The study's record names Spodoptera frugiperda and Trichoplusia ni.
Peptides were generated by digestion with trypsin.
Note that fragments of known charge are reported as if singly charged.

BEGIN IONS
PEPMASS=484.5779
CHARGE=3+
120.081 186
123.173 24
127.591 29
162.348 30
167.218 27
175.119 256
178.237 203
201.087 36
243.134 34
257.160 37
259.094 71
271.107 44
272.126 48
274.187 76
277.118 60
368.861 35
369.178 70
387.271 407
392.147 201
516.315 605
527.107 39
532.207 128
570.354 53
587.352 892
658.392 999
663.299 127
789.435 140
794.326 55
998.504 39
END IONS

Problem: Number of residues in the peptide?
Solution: It contains 13 residues.

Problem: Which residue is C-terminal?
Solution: The residue is arginine (R).

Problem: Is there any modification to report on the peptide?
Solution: Modifications to report: none.

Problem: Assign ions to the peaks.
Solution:
immonium F	120.08
y1	175.12
int. AE	201.09
int. EL	243.13
y2-NH3	257.16
int. AAE	272.13
y2	274.19
b2	277.12
y3	387.27
b3	392.15
y4	516.32
y5	587.35
y6	658.39
b6	663.30
y7	789.44

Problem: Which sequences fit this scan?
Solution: FEDLSAMAAELVR (firm, 99%)

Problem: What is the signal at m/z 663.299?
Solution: For m/z 663.299, the assignment is b6: the first 6 residues (FEDLSA), charge 1+.